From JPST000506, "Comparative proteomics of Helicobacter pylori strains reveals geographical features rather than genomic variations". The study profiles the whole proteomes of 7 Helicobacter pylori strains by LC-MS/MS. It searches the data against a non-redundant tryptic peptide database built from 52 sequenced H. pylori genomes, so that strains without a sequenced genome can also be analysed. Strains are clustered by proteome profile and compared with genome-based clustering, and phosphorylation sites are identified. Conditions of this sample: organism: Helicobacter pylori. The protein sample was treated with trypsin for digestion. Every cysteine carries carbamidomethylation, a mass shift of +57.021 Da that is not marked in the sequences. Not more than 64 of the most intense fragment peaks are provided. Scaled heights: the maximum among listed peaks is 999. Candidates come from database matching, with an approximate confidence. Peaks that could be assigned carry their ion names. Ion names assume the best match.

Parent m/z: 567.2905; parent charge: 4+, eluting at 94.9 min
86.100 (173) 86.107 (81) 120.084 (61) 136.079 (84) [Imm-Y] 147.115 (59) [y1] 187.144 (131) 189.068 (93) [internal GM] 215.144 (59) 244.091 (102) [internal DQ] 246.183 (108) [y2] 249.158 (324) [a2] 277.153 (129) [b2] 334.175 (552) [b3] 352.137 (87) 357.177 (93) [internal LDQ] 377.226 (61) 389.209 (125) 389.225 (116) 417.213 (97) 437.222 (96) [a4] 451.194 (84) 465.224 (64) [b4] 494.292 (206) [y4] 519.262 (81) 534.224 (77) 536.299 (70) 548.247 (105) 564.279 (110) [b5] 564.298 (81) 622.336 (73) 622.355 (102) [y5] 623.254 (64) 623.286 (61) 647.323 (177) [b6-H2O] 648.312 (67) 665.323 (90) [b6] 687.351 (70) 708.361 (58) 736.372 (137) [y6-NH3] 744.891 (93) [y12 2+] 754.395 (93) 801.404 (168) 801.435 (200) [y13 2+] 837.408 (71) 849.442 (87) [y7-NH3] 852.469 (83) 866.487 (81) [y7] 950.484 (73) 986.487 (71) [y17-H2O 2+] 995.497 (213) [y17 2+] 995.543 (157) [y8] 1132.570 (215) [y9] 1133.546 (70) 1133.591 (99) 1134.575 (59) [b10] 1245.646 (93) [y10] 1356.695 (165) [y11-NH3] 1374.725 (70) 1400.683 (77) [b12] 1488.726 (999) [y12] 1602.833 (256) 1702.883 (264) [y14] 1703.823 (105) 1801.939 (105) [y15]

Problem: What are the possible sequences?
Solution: LYGMVTLDQIHEIMQTFVK - 99%

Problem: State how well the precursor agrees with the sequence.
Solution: By calculation the m/z is 567.2957, which means an error of -9.2 ppm.

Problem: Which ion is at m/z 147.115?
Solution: The identity of the m/z 147.115 peak is y1: the last residue (K), charge 1+.

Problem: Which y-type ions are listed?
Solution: y1, y2, y4, y5, y7, y8, y9, y10, y12, y13, y14, y15 and y17.

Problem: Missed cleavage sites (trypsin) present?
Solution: There are none.